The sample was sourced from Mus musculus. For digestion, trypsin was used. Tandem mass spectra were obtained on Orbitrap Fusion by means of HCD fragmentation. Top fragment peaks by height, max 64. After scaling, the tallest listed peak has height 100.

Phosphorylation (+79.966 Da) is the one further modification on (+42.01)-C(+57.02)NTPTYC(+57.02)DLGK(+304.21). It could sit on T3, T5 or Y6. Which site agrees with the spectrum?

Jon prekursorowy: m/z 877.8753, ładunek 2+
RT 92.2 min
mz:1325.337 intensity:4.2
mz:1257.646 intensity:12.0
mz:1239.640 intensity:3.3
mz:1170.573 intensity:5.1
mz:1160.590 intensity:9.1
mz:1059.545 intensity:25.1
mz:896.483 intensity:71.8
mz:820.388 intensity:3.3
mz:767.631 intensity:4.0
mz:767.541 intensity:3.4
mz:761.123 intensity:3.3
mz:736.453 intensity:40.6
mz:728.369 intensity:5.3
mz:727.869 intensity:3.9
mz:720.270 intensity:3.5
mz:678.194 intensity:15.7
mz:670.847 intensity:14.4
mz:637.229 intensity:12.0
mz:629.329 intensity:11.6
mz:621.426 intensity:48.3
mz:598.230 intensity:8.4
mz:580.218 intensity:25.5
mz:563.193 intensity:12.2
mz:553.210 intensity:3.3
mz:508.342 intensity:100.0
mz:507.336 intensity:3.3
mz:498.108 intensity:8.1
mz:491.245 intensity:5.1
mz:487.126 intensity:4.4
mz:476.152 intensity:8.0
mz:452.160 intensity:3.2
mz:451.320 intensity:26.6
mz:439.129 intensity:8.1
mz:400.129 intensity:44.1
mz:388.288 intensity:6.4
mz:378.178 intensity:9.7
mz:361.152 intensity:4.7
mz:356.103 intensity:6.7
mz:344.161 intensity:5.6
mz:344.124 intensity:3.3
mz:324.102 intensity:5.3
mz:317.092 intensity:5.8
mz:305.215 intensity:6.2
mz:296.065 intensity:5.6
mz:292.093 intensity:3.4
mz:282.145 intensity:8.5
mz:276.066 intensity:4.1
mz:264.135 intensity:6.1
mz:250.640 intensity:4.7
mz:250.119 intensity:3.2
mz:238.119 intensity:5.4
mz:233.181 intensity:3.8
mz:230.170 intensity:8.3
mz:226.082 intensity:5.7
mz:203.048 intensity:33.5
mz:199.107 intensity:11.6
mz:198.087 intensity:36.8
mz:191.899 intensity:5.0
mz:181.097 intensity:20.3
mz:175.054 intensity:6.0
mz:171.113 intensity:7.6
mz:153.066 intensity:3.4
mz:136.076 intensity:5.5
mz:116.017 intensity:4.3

(+42.01)-C(+57.02)NT(+79.97)PTYC(+57.02)DLGK(+304.21), with T3 as the site. There is a fit between y8 2+ at 629.329, y7 at 1160.590 and y8 at 1257.646 and T3, and none between y8 2+ at 629.329, y7 at 1160.590 and y8 at 1257.646 and T5. Ion(s) y8 2+ at 629.329, y6 at 1059.545 and y8 at 1257.646: match for T3, no match for Y6.

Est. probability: 99%
Fragment ions:
* 508.342 = y2
* 896.483 = y5
* 621.426 = y3
* 400.129 = b3-H3PO4
* 736.453 = y4
* 203.048 = b1
* 451.320 = y1
* 1059.545 = y6
* 181.097 = int PT-H2O
* 678.194 = b5-H2O
* 670.847 = y9-H3PO4 2+
* 637.229 = int PTYC(+57.02)D
* 1257.646 = y8
* 199.107 = int PT
* 629.329 = y8 2+
* 1160.590 = y7
* 598.230 = b5-H3PO4
* 498.108 = b3
* 439.129 = int YC(+57.02)D
* 171.113 = int LG
* 305.215 = tag ion
* 175.054 = a1
* 317.092 = b2
* 296.065 = int NT(+79.97)
* 136.076 = imm. Y
* 324.102 = int YC(+57.02)
* 728.369 = y10-H3PO4 2+ isotope
* 276.066 = int C(+57.02)D
* 727.869 = y10-H3PO4 2+
* 1239.640 = y8-H2O